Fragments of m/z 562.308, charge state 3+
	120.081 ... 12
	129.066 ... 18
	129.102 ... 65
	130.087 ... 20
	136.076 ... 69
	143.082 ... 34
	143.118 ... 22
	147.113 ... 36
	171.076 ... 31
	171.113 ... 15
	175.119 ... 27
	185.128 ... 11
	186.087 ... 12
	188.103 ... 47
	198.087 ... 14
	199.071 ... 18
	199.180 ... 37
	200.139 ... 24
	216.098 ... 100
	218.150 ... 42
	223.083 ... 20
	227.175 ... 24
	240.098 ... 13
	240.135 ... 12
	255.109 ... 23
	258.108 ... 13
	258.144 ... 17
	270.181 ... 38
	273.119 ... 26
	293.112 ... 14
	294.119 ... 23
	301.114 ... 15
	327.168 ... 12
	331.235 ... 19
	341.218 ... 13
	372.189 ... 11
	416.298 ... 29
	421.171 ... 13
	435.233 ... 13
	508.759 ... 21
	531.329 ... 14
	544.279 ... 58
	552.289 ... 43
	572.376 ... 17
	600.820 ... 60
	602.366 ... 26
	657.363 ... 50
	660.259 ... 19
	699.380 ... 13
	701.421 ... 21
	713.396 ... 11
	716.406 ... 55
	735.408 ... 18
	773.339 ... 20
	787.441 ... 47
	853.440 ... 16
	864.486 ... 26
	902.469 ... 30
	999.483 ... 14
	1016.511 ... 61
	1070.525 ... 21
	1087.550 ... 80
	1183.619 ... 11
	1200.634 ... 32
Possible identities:
1. NTGVILANDANADRLK - 99%
Modifications: none
Formula: C70H121N23O25
Matched intensity: 66%
Taxon: Mus musculus
Neutral mass: 1683.902 Da
Residues the ladder does not order: N1-T2, R14-L15
Assignments: 216.098 = b2; 1087.550 = y10; 129.102 = y1-H2O; 1016.511 = y9; 600.820 = y11^2; 544.279 = y10^2; 716.406 = y6; 657.363 = y12^2; 787.441 = y7; 188.103 = a2; 270.181 = internal-GVI; 199.180 = internal-IL-CO; 147.113 = y1; 1200.634 = y11; 902.469 = y8; 416.298 = y3; 273.119 = b3; 602.366 = y5; 227.175 = internal-IL; 200.139 = y3-NH3^2; 255.109 = b3-H2O; 1070.525 = y10-NH3; 508.759 = y9^2; 130.087 = y1-NH3; 735.408 = y14^2; 199.071 = b2-NH3; 258.144 = internal-TGV; 301.114 = internal-AND; 198.087 = b2-H2O; 999.483 = y9-NH3; 531.329 = y4; 699.380 = y6-NH3; 186.087 = internal-AN; 240.135 = internal-TGV-H2O; 372.189 = b4; 185.128 = internal-LA

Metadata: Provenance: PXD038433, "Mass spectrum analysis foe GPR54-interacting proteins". The material is from Mus musculus. Sample conditions: strain: RAW264.7; material: macrophage cell line whole-cell lysate; time: 20 minutes; extract: anti-Gpr54 immunoprecipitation, on-bead tryptic digest. Cleavage enzyme: trypsin. Which instrument and fragmentation? Q Exactive and HCD.